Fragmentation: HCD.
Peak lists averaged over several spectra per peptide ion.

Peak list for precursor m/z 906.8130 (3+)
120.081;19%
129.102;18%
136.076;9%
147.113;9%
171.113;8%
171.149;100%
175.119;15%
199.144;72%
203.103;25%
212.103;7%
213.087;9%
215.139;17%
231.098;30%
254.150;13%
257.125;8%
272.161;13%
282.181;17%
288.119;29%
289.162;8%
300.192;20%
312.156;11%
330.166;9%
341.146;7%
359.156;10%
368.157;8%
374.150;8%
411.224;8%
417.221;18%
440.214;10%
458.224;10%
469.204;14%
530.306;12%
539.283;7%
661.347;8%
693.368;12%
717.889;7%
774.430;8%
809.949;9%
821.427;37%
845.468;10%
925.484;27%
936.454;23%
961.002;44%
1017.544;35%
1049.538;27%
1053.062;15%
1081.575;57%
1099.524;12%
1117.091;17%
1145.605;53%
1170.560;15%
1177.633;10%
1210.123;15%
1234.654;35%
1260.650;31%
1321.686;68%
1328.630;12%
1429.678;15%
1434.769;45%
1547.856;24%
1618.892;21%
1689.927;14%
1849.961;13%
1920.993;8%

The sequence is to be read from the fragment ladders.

The precursor appears at m/z 906.8130 with charge 3+; its neutral mass is 2717.417 Da.

y series, read from the C-terminus, starting from water plus a proton (19.018):
y1 175.119: +156.101 = R
y2 289.162: +114.043 = N
y3 417.221: +128.059 = Q
y4 530.306: +113.085 = L/I
y5 693.368: +163.062 = Y
y6 821.427: +128.059 = Q
y7 936.454: +115.027 = D
y8 1049.538: +113.084 = L/I
y9 1177.633: +128.095 = K
y10 1234.654: +57.021 = G
y11 1321.686: +87.032 = S
y12 1434.769: +113.083 = L/I
y13 1547.856: +113.087 = L/I
y14 1618.892: +71.036 = A
y15 1689.927: +71.035 = A
y(n) 1849.961: +160.034 = perhaps C + G (order unknown)
y(n) 1920.993: +71.032 = A
Beyond the last y ion, up to the whole peptide (MH+): 797.43 = a gap, not read here

The b ions, taken from the N-terminus, build up from a proton (1.007):
b2 199.144: +198.137 = maybe V + V
b3 300.192: +101.048 = T

From b 300.192, y 1920.993 and the neutral mass: 498.25 = a gap, not read here

Combined: {198.137}T{498.25}A{160.034}AALLSGKLDQYLQNR. These steps give only the mass of each gap. Read L as L or I.

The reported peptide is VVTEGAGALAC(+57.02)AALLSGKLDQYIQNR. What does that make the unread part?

Gap 198.137 -> VV (198.137)
Gap 498.25 -> EGAGAL (498.244)
Gap 160.034 -> C(+57.02) (160.031)
Total: 2717.417 Da calculated, 2717.417 Da from the precursor.

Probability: 0.99
What each peak is:
171.149,a2
199.144,b2
1321.686,y11
1081.575,y20++
1145.605,y22++
1434.769,y12
961.002,y17++
821.427,y6
1234.654,y10
1017.544,y18++
1260.650,y24++
231.098,internal TE
288.119,internal TEG
925.484,y16++
1049.538,y8
203.103,internal TE-CO
1547.856,y13
936.454,y7
1618.892,y14
300.192,b3
417.221,y3
282.181,b3-H2O
1117.091,y21++
1210.123,y23++
175.119,y1
1053.062,y19++
1689.927,y15
1849.961,y16
530.306,y4
693.368,y5
312.156,internal VTE-H2O
359.156,internal TEGA
845.468,y15++
1177.633,y9
330.166,internal VTE
213.087,internal TE-H2O
136.076,immonium Y
809.949,y14++
289.162,y2
374.150,internal AC(+57.02)AA
257.125,internal GAGA
1920.993,y17
774.430,y13++
661.347,y11++
717.889,y12++
539.283,b6-H2O